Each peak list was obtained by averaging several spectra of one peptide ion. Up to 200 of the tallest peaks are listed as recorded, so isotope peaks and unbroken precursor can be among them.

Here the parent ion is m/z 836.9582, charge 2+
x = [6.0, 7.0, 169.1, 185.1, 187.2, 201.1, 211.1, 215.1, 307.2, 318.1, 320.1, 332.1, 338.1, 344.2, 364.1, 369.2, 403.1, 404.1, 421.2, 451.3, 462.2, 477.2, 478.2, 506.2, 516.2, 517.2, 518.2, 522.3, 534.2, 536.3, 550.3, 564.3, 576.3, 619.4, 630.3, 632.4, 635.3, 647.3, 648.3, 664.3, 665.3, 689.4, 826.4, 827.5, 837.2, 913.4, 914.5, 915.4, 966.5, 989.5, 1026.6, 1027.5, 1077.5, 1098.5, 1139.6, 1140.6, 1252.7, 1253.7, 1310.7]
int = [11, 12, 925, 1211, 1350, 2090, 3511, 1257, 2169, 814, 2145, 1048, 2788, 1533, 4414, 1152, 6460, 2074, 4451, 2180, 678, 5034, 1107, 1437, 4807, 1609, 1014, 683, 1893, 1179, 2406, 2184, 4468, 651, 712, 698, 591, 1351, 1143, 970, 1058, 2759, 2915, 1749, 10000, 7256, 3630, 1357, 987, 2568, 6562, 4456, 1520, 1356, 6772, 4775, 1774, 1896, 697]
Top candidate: GDFTILLSHIVLGC[Carbamidomethyl]K
Conf.: 0.99
Close rivals: nothing close
Fragment matches: 307.2 (y2), 364.1 (y3), 477.2 (y4), 576.3 (y5), 689.4 (y6), 826.4 (y7), 913.4 (y8), 1026.6 (y9), 1139.6 (y10), 1252.7 (y11), 320.1 (b3), 421.2 (b4), 534.2 (b5), 647.3 (b6), 403.1 (b4-H2O), 516.2 (b5-H2O), 630.3 (b6-NH3), 966.5 (b9-H2O), 506.2 (a5), 619.4 (a6), 404.1 (b4-H2O isotope), 478.2 (y4 isotope), 517.2 (b5-H2O isotope), 827.5 (y7 isotope), 914.5 (y8 isotope), 1027.5 (y9 isotope), 1140.6 (y10 isotope)

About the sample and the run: The sample was taken from Zea mays. Fragmented by HCD. Expect fragment mass errors of up to 0.5 m/z.